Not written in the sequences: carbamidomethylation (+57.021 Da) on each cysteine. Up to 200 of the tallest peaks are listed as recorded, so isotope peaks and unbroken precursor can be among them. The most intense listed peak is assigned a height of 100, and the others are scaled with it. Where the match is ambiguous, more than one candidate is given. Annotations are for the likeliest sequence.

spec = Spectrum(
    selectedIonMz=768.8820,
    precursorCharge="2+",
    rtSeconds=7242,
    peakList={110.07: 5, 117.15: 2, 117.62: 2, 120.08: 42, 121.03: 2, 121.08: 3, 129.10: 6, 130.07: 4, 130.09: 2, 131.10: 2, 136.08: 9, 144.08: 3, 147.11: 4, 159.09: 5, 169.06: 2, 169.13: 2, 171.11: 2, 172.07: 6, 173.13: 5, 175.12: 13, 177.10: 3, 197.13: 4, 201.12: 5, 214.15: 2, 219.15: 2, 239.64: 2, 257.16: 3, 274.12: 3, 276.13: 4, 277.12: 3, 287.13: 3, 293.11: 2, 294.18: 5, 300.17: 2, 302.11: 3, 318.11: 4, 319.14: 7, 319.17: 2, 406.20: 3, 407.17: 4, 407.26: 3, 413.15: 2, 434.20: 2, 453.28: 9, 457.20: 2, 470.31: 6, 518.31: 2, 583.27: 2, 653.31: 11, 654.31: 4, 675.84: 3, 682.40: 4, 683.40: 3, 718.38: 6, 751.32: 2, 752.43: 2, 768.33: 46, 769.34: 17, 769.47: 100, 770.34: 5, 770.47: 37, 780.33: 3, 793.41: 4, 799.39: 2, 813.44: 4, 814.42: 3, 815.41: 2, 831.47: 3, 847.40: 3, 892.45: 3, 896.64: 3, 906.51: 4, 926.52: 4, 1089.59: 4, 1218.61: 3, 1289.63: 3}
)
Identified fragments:
120.08  Imm-F
121.08  Imm-F iso1
129.10  y1-H2O
130.09  y1-NH3
136.08  Imm-Y
144.08  a2
147.11  y1
172.07  b2
294.18  y2
302.11  b3-NH3
319.14  b3
406.20  EYL internal
407.17  MFQ internal
407.26  y3
518.31  y4-NH3
682.40  y5
683.40  y5 iso1
813.44  y6
926.52  y7
1089.59  y8
1218.61  y9
Peptide call: NGFEYLMFQLFK 0.99
Theoretical neutral mass: 1535.7483 Da
Precursor mass error: +0.8 ppm
Cleavages seen: 9 of 11
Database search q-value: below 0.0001
Protein match: Signal recognition particle receptor subunit beta (JEQ12_001804, A0A836AQP3)
Residues the ladder does not order: N1-G2, F8-Q9

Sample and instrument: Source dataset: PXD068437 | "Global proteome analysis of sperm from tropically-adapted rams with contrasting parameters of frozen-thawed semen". The sample was taken from Ovis aries. The sample: strain: hair sheep. The digest was prepared with trypsin. The spectra were recorded on Q Exactive Plus.